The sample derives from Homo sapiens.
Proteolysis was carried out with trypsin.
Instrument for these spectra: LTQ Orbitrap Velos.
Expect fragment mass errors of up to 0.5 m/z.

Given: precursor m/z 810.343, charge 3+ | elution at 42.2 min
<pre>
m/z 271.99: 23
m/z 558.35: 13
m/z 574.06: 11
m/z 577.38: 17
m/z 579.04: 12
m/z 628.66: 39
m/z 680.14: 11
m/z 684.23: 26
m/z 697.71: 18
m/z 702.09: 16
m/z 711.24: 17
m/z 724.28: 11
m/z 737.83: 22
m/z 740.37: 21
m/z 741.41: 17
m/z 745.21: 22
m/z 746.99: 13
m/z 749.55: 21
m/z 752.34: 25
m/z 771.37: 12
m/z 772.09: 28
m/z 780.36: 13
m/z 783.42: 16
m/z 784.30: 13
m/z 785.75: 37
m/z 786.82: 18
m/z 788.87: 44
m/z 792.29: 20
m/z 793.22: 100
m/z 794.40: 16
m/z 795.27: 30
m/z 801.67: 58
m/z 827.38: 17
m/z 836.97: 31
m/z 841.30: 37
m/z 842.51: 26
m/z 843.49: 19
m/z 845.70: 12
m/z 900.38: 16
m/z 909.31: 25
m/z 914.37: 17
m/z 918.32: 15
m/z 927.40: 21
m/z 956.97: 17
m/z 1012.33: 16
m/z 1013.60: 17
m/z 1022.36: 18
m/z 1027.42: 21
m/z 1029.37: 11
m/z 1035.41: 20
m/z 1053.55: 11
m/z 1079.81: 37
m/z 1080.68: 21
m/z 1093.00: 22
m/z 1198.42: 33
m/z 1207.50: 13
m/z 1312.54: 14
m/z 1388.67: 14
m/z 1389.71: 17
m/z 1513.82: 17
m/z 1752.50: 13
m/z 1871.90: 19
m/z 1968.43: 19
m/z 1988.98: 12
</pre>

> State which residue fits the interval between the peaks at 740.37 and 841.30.
A residue mass of 101.05, that of threonine (T), matches the observed gap of 100.93.

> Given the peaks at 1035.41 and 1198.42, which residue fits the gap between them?
The gap equals 163.01 and corresponds to tyrosine (Y), which has a residue mass of 163.06.

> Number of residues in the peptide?
The peptide is 21 residues long.

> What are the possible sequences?
HSGEENFYAYGFSVTYSCDPR [confident]

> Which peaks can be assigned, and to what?
271.99: y2 | 577.38: y5 | 628.66: b11^2 | 697.71: y12^2 | 702.09: b12^2 | 724.28: y13-H2O^2 | 740.37: y6 | 745.21: b13^2 | 783.42: b7-H2O | 785.75: b14-H2O^2 | 795.27: b14^2 | 841.30: y7 | 845.70: b15^2 | 1022.36: b18^2 | 1027.42: y9 | 1035.41: b9 | 1079.81: b19^2 | 1198.42: b10